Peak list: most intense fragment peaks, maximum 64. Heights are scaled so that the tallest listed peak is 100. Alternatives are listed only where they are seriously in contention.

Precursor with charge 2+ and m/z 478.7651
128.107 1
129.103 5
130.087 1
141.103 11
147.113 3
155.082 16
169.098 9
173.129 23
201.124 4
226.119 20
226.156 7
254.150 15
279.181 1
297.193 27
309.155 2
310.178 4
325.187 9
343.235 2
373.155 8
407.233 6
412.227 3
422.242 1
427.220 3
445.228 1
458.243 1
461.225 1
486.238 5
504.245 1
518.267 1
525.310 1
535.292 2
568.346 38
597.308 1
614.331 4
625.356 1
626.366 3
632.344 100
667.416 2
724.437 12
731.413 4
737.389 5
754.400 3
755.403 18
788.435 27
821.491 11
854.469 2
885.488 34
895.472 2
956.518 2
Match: APGVPQM[+15.9949]LK
Confidence in the match: 99%
Monoisotopic mass: 955.5161 Da | Precursor mass error: -0.5 ppm | Cleavages seen: 7 of 8 | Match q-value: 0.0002 | Order taken from the database: M7-L8
Fragment assignments: 147.113 y1; 407.233 y3; 535.292 y4; 632.344 y5; 731.413 y6; 788.435 y7; 885.488 y8; 169.098 b2; 226.119 b3; 325.187 b4; 422.242 b5; 129.103 y1-H2O; 130.087 y1-NH3; 343.235 y3-CH4SO; 518.267 y4-NH3; 568.346 y5-CH4SO; 667.416 y6-CH4SO; 724.437 y7-CH4SO; 821.491 y8-CH4SO; 141.103 a2; 297.193 a4; 155.082 internal PG; 254.150 internal PGV; 373.155 internal PQM[+15.9949]; 486.238 internal PQM[+15.9949]L

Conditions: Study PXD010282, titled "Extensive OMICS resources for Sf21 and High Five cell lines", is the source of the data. Species listed for the study: Spodoptera frugiperda and Trichoplusia ni. Experimental condition: strain: High Five; material: cells; extract: tryptic peptides, high pH reversed-phase prefractionated; method: MaxQuant Andromeda peak list, HCD FTMS. Digestion enzyme: trypsin. Processing: isotope clusters collapsed and converted to charge 1; other peaks left as measured.